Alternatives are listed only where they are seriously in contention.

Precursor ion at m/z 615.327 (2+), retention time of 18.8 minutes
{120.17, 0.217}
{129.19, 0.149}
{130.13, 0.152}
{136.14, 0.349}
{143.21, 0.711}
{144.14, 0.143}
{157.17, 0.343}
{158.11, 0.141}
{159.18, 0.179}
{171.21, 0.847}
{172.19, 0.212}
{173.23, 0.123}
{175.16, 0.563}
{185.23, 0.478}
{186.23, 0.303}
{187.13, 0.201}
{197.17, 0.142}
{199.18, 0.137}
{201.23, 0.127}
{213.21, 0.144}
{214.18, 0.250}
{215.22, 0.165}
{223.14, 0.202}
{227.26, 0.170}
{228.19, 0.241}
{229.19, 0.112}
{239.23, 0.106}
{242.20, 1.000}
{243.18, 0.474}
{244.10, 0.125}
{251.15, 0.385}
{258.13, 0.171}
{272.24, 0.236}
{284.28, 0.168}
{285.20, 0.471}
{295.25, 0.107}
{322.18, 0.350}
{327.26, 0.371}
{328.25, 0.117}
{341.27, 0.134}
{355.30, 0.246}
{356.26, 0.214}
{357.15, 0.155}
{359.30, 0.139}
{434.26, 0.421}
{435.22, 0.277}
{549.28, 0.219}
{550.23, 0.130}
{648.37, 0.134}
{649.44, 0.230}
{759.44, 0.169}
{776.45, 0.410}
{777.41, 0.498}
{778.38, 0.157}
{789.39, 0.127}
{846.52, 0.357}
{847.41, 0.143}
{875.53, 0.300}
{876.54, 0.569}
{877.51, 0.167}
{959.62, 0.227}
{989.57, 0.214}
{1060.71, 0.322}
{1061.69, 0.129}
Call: AVALVQVDSGDR, almost certain, 99%
Mods: none | Chemical formula: C51H88N16O19 | Theoretical neutral mass: 1228.6412 Da | Share of listed intensity explained: 34% | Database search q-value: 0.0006 | Protein: 60S ribosomal protein L7a (409528, A0A7M7R3Q8) | Residues: 203-214 | Protein's organism: Apis mellifera | Order not shown by the fragments: A1-V2, S9-D11
Peak annotations: 143.21 a2 | 157.17 y1-H2O | 171.21 b2 | 175.16 y1 | 214.18 a3 | 242.20 b3 | 327.26 a4 | 355.30 b4 | 434.26 y4 | 549.28 y5 | 648.37 y6 | 776.45 y7 | 875.53 y8

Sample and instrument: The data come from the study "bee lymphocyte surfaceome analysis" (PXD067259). The analysed material came from Apis mellifera. The sample: material: hemocytes; extract: cell-surface tryptic shaving peptides. Enzyme used for proteolysis: trypsin. The instrument in this experiment was Orbitrap Exploris 240; ions were fragmented by HCD. Fragment tolerance: 0.5 m/z.